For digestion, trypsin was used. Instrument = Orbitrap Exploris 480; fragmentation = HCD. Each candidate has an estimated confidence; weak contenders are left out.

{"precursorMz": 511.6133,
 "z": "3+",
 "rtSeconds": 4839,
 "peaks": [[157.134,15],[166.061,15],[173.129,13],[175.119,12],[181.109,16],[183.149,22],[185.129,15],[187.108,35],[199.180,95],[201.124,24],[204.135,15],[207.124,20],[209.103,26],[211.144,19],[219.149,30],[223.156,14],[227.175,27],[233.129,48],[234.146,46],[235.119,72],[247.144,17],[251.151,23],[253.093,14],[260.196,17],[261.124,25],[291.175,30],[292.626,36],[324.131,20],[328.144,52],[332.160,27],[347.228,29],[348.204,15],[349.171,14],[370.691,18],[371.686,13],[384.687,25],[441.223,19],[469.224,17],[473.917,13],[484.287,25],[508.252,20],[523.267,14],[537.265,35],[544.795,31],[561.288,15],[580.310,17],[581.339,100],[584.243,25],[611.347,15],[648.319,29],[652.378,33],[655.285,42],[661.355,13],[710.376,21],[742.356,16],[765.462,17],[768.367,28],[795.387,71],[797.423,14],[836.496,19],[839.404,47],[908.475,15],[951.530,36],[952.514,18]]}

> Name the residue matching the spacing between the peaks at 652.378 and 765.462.
The spacing of 113.084 matches leucine or isoleucine (L/I), whose residue mass is 113.084.

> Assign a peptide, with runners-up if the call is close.
1. LPYAHDALAPHISK: 0.99

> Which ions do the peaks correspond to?
581.339	y5
234.146	y2
655.285	int. PYAHDA
951.530	y9
652.378	y6
544.795	y10 2+
291.175	y5 2+
347.228	y3
768.367	b7
332.160	int. PYA
484.287	y4
384.687	b7 2+
584.243	int. PYAHD
183.149	a2
710.376	y13 2+
324.131	int. AHD
441.223	b8 2+
211.144	b2
836.496	y8
765.462	y7
580.310	y11 2+
348.204	int. PHI
349.171	b6 2+
473.917	y13 3+